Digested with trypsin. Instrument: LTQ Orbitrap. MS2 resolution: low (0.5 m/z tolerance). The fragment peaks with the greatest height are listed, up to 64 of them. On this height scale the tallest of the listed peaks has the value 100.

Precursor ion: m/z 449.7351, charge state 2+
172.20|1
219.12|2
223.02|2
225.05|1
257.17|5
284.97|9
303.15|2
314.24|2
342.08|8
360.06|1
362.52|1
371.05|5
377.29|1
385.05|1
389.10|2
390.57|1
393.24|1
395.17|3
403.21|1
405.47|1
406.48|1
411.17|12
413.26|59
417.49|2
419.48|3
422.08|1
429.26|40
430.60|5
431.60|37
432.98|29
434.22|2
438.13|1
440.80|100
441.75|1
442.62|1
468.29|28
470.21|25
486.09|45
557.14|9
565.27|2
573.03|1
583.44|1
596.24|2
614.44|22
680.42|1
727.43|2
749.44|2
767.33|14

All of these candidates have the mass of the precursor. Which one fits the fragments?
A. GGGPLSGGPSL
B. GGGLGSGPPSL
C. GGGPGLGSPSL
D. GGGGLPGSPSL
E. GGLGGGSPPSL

B: GGGLGSGPPSL. b and y ions that find a matching peak: 7 for A, 14 for B, 8 for C, 9 for D and 10 for E.

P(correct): 0.99
Marked peaks:
a4: 257.17
b4: 284.97
b5: 342.08
y4-H2O: 395.17
b6-H2O: 411.17
y4: 413.26
b6: 429.26
p-H2O++: 440.80
b7-H2O: 468.29
y5: 470.21
b7: 486.09
y6: 557.14
y7-H2O: 596.24
y7: 614.44
y8: 727.43
b10-H2O: 749.44
b10: 767.33